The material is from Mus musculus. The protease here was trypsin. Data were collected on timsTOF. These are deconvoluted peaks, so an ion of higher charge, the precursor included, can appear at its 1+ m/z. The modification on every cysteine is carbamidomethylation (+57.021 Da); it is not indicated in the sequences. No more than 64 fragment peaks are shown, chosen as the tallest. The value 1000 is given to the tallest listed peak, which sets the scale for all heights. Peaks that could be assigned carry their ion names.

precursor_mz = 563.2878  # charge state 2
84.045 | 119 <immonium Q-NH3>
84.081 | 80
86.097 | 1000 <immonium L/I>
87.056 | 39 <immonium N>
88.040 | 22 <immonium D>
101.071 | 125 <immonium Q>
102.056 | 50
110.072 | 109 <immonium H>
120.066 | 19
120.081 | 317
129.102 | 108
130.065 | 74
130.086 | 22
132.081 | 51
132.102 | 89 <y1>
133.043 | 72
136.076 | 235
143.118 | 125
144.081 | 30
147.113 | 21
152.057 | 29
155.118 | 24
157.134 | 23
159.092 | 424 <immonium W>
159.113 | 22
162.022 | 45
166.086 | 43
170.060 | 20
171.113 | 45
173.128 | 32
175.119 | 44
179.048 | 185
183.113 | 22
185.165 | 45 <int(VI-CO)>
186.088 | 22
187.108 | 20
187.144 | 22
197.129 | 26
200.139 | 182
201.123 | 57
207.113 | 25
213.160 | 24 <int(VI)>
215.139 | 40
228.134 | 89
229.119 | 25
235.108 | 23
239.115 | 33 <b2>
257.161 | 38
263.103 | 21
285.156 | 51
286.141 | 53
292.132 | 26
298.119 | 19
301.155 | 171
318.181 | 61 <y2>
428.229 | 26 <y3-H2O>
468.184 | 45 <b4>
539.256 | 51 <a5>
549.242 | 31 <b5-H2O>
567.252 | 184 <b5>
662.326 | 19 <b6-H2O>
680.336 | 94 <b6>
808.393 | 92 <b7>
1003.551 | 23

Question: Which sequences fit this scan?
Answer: HTDNVIQWL
Certainty: confident